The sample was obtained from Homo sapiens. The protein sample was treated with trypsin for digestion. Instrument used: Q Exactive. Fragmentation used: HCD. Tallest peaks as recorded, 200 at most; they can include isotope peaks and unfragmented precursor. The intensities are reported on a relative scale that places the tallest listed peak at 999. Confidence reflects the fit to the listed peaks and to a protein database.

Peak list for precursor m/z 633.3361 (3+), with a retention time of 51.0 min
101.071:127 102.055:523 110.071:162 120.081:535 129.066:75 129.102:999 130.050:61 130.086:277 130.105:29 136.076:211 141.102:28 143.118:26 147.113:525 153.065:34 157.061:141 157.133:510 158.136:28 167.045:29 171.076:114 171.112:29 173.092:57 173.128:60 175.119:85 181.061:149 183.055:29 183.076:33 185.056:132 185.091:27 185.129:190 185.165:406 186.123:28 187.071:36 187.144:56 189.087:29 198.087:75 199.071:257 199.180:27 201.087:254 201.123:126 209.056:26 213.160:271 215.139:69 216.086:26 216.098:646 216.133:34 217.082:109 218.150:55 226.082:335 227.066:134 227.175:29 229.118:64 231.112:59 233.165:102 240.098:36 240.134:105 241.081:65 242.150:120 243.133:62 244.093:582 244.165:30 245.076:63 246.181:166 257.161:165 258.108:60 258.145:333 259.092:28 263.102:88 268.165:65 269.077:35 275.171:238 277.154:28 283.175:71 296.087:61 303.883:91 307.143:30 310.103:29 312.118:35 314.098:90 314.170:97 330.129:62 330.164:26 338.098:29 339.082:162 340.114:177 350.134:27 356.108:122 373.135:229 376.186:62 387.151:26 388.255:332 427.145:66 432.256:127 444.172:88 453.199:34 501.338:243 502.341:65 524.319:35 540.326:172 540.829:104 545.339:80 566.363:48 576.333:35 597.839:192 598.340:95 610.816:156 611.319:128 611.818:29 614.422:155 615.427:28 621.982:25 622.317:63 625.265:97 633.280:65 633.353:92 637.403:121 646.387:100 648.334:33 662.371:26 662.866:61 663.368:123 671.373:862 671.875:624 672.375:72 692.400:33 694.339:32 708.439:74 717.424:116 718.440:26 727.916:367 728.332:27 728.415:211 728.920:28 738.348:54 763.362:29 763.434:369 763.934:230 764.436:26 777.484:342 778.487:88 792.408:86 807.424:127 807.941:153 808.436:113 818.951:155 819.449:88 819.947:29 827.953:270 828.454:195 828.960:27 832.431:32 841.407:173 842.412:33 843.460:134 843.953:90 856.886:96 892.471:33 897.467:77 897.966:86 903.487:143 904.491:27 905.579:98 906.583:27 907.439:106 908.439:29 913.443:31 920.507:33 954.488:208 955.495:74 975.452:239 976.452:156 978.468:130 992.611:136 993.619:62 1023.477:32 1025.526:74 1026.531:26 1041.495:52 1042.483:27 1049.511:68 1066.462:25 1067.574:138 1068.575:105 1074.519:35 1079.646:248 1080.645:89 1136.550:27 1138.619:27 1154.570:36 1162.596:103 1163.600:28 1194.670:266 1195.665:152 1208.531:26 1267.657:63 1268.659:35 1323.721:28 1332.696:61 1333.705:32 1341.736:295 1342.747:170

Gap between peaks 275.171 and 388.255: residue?
gap=113.084; residue=leucine or isoleucine (L/I); residue mass=113.084

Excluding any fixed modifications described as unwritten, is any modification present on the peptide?
None.

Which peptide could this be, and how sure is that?
NEEAIFDSSKYIILQK
Reliability: 0.99

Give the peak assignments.
101.071 = immonium Q; 102.055 = immonium E; 120.081 = immonium F; 129.102 = y1-H2O; 130.086 = y1-NH3; 130.105 = y1-H2O M+1; 136.076 = immonium Y; 147.113 = y1; 157.133 = int AI-CO; 158.136 = int AI-CO M+1; 173.092 = int EA-CO; 183.076 = int EA-H2O; 185.129 = int AI; 199.180 = int II-CO; 201.087 = int EA; 216.098 = a2; 216.133 = int SK; 226.082 = b2-H2O; 227.066 = b2-NH3; 227.175 = int II; 241.081 = int EE-H2O; 242.150 = int LQ; 244.093 = b2; 257.161 = y2-H2O; 258.145 = y2-NH3; 259.092 = int EE; 263.102 = int FD; 275.171 = y2; 277.154 = int YI; 312.118 = int EEA-H2O; 314.170 = int EAI; 330.129 = int EEA; 350.134 = int FDS; 356.108 = b3-NH3; 373.135 = b3; 376.186 = int IFD; 388.255 = y3; 427.145 = b4-NH3; 444.172 = b4; 501.338 = y4; 502.341 = y4 M+1; 540.326 = y9^2; 540.829 = y9^2 M+1; 597.839 = y10^2; 598.340 = y10^2 M+1; 614.422 = y5; 615.427 = y5 M+1; 662.371 = y11-H2O^2; 662.866 = y11-NH3^2; 671.373 = y11^2; 671.875 = y11^2 M+1; 672.375 = y11^2 M+2; 727.916 = y12^2; 728.415 = y12^2 M+1; 728.920 = y12^2 M+2; 763.434 = y13^2; 763.934 = y13^2 M+1; 764.436 = y13^2 M+2; 777.484 = y6; 778.487 = y6 M+1; 818.951 = y14-H2O^2; 819.449 = y14-H2O^2 M+1; 819.947 = y14-H2O^2 M+2; 827.953 = y14^2; 828.454 = y14^2 M+1; 828.960 = y14^2 M+2; 892.471 = y15^2; 905.579 = y7; 906.583 = y7 M+1; 992.611 = y8; 993.619 = y8 M+1; 1079.646 = y9; 1080.645 = y9 M+1; 1194.670 = y10; 1195.665 = y10 M+1; 1323.721 = y11-H2O; 1341.736 = y11; 1342.747 = y11 M+1

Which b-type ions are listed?
b2, b3 and b4.